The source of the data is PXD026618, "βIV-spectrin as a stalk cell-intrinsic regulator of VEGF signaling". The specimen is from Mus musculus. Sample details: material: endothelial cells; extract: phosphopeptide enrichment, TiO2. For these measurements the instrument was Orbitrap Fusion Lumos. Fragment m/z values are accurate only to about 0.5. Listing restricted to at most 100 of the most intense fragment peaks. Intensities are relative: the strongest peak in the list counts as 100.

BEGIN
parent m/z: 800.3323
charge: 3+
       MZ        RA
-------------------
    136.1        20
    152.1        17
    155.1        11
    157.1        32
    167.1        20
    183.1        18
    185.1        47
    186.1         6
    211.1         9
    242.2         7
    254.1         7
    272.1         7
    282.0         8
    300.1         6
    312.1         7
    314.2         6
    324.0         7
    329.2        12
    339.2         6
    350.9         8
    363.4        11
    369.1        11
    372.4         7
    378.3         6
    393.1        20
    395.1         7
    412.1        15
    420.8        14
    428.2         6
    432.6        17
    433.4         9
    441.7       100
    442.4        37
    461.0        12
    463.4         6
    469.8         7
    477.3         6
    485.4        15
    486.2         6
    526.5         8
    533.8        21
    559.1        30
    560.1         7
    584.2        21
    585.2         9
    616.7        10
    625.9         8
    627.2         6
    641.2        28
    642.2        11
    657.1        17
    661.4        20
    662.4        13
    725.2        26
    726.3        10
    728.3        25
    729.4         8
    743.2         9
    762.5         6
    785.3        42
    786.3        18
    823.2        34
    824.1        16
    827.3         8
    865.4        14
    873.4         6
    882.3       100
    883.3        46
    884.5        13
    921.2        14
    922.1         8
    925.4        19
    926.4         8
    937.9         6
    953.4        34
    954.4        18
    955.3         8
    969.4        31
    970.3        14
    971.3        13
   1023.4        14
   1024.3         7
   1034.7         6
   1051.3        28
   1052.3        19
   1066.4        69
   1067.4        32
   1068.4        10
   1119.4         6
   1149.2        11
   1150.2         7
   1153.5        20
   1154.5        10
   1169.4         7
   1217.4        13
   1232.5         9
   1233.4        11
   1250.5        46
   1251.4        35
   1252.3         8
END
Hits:
  S(+79.97)RS(+79.97)PS(+79.97)PSPLPSPSPGSGPSAGPR | 45%
  SRS(+79.97)PS(+79.97)PS(+79.97)PLPSPSPGSGPSAGPR | 30%
  S(+79.97)RSPS(+79.97)PS(+79.97)PLPSPSPGSGPSAGPR | 10%
  S(+79.97)RS(+79.97)PSPS(+79.97)PLPSPSPGSGPSAGPR | 10%
The doubt is over which residue is modified.
Protein's organism: Mus musculus
Explained peaks, assuming the first: 157.1 [y1-H2O], 254.1 [y2-H2O], 272.1 [y2], 324.0 [b2], 329.2 [y3 or b5-H3PO4^2], 393.1 [b3-H3PO4 or y9^2], 441.7 [y10^2], 469.8 [b8-H3PO4^2], 485.4 [y11^2], 533.8 [y12^2], 584.2 [y6], 585.2 [y6 isotope], 616.7 [y14-H2O^2], 625.9 [y14^2], 641.2 [y7], 642.2 [y7 isotope], 657.1 [b5-H3PO4], 728.3 [y8], 729.4 [y8 isotope], 785.3 [y9], 786.3 [y9 isotope], 823.2 [y18^2], 827.3 [b15-H2O^2], 882.3 [y10], 883.3 [y10 isotope], 921.2 [b7-H2O], 969.4 [y11], 970.3 [y11 isotope], 1051.3 [b9-H3PO4], 1052.3 [b9-H3PO4 isotope], 1066.4 [y12], 1067.4 [y12 isotope], 1149.2 [b9], 1150.2 [b9 isotope], 1153.5 [y13], 1154.5 [y13 isotope], 1232.5 [y14-H2O], 1250.5 [y14], 1251.4 [y14 isotope]